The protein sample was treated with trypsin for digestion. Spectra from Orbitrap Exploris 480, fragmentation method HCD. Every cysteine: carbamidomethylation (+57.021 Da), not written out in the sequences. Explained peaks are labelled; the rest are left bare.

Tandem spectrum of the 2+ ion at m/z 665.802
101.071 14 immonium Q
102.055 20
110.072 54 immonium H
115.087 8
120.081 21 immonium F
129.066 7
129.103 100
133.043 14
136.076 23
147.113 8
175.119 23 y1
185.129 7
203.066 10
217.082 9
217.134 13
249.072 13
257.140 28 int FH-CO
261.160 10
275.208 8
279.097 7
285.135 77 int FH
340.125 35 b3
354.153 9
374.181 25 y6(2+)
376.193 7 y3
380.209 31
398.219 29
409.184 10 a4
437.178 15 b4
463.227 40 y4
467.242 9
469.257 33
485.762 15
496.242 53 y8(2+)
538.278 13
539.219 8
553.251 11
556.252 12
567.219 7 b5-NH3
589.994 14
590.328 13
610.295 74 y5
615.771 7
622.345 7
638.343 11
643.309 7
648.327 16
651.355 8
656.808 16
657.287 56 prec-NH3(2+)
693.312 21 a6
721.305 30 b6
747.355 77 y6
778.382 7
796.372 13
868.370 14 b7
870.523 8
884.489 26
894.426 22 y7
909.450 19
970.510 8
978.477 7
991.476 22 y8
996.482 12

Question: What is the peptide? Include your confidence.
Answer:
- (-17.03)-QNNPFHFSSNR, 99%

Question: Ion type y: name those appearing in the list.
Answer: y1, y3, y4, y5, y6, y7 and y8.

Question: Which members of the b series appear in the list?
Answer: b3, b4, b6 and b7.

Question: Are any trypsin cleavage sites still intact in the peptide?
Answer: The peptide contains none.

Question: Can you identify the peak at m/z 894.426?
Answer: The signal at m/z 894.426 corresponds to y7, namely the last 7 residues (FHFSSNR), charge 1+.